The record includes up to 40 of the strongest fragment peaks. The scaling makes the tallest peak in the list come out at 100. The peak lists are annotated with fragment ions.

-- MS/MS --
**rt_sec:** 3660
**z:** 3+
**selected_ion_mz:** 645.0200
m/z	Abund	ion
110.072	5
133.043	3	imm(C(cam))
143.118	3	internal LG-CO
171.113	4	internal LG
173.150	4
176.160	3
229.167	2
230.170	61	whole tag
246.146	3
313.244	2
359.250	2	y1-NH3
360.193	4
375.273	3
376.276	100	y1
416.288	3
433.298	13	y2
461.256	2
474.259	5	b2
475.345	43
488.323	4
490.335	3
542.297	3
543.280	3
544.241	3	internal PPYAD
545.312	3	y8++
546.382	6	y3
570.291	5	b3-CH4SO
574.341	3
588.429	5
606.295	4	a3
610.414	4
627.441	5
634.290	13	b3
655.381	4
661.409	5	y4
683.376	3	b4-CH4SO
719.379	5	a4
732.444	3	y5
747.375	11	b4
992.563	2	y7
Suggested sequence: [TMT6plex]-PM[Oxidation]C[Carbamidomethyl]IPPPYADLGK[TMT6plex] (65%) / [TMT6plex]-P[Oxidation]MC[Carbamidomethyl]IPPPYADLGK[TMT6plex] (30%)
From protein: Non-selective voltage-gated ion channel VDAC2 (Vdac2, Q60930); Residues: 12-24; Species: Mus musculus; Observed mass: 1932.038 Da

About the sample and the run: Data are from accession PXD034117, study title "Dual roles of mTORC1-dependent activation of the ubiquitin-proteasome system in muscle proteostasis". Sample organism: Mus musculus. Experimental condition: material: skeletal muscle. Proteolytic enzyme: trypsin. The experiment used Q Exactive HF as its mass spectrometer.